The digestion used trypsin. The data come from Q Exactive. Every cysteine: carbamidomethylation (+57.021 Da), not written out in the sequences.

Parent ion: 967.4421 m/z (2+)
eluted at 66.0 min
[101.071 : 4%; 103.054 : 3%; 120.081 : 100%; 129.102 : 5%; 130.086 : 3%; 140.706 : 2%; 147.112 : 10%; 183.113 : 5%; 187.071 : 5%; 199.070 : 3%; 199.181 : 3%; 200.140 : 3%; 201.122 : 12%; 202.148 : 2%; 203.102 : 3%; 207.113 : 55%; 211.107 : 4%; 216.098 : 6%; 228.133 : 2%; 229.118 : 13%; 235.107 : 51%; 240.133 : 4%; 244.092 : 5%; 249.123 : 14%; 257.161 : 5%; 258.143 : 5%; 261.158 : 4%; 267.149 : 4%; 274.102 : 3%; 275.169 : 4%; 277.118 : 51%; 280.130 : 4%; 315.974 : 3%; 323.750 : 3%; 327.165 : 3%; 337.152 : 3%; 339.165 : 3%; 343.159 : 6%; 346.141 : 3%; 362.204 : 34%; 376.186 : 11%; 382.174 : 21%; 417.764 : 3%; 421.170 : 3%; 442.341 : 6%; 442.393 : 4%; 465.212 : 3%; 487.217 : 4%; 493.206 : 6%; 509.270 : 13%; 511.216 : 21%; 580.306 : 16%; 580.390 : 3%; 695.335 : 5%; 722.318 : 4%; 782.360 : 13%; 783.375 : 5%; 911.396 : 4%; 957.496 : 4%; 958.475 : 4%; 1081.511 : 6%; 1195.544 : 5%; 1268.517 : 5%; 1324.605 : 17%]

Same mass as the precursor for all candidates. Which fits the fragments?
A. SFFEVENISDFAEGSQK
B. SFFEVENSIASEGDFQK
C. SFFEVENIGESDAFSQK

Best fit: C

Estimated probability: 0.99
Ions assigned: 147.112 (y1) | 275.169 (y2) | 362.204 (y3) | 509.270 (y4) | 580.306 (y5) | 695.335 (y6) | 782.360 (y7) | 911.396 (y8) | 1081.511 (y10) | 1195.544 (y11) | 1324.605 (y12) | 235.107 (b2) | 382.174 (b3) | 511.216 (b4) | 129.102 (y1-H2O) | 130.086 (y1-NH3) | 257.161 (y2-H2O) | 258.143 (y2-NH3) | 493.206 (b4-H2O) | 207.113 (a2) | 187.071 (int. GE) | 200.140 (int. NI-CO) | 201.122 (int. EV-CO) | 211.107 (int. EV-H2O) | 216.098 (int. SQ) | 228.133 (int. NI) | 229.118 (int. EV) | 244.092 (int. EN) | 249.123 (int. FE-CO) | 274.102 (int. GES) | 277.118 (int. FE) | 343.159 (int. VEN) | 376.186 (int. FEV) | 421.170 (int. SDAF) | 101.071 (immonium Q) | 120.081 (immonium F)